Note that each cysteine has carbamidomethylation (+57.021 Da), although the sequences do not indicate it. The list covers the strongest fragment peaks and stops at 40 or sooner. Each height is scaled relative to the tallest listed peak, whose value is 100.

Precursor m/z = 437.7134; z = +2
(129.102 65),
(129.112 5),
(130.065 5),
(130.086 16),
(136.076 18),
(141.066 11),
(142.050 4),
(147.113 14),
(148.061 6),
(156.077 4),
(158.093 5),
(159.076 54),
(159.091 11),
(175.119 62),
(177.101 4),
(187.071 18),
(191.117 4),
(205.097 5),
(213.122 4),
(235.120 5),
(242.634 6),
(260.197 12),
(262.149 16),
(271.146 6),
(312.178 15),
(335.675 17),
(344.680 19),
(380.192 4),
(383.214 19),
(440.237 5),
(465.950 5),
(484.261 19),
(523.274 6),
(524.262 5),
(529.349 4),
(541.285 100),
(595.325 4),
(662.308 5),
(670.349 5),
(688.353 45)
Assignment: DAFGTAHR
Est. probability: 99%
Elemental formula: C37H55N13O12
Precursor mass error: +3.4 ppm
Backbone bonds with an ion: 6 of 7
Neutral mass: 873.412 Da
Termini: one end was not made by the enzyme
Annotation:
- y1-NH3+, 158.093
- a2+, 159.076
- y1+, 175.119
- internal FG-CO, 177.101
- b2+, 187.071
- internal FG, 205.097
- y4++, 242.634
- y5++, 271.146
- y2+, 312.178
- y6-H2O++, 335.675
- y6++, 344.680
- y3+, 383.214
- y4+, 484.261
- y5-H2O+, 523.274
- y5-NH3+, 524.262
- y5+, 541.285
- y6-H2O+, 670.349
- y6+, 688.353

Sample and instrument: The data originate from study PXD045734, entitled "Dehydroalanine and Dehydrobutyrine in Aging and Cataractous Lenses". Organism: Homo sapiens. Sample conditions: material: lens fiber cells; extract: urea-insoluble fraction; lens region: cortex. Enzyme: trypsin. Acquisition: HCD on Q Exactive.